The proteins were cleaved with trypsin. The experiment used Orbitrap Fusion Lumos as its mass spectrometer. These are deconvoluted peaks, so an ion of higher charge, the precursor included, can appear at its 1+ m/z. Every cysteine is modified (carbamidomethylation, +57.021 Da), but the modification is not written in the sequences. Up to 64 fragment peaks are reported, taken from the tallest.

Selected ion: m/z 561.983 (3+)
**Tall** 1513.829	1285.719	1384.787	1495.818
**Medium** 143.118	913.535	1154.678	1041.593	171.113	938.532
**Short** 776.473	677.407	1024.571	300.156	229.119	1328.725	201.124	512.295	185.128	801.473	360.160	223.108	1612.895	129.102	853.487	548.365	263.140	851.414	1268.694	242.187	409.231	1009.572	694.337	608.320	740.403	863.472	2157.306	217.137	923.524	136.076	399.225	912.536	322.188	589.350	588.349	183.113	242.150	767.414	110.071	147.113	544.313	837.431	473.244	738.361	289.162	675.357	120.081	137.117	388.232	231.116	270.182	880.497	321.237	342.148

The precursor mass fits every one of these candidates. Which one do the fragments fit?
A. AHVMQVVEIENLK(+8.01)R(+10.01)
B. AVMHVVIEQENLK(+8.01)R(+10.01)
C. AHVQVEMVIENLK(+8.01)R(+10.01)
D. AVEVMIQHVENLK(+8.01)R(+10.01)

Select D (AVEVMIQHVENLK(+8.01)R(+10.01)). The matched b and y ions number 5 for A, 7 for B, 5 for C and 15 for D.

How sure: 0.99
Annotation: y1 = 185.13; y2 = 321.24; y4 = 548.37; y5 = 677.41; y6 = 776.47; y7 = 913.54; y8 = 1041.59; y9 = 1154.68; y10 = 1285.72; y11 = 1384.79; y12 = 1513.83; y13 = 1612.90; b2 = 171.11; b3 = 300.16; b4 = 399.23; y8-17 = 1024.57; y8-18^2 = 512.30; y10-17 = 1268.69; y12-18 = 1495.82; a2 = 143.12; internal-VE-28 = 201.12; internal-VE = 229.12; internal-VM = 231.12; internal-IQ = 242.15; internal-EVM-18 = 342.15; internal-EVM = 360.16; internal-EVMI = 473.24; imm(H) = 110.07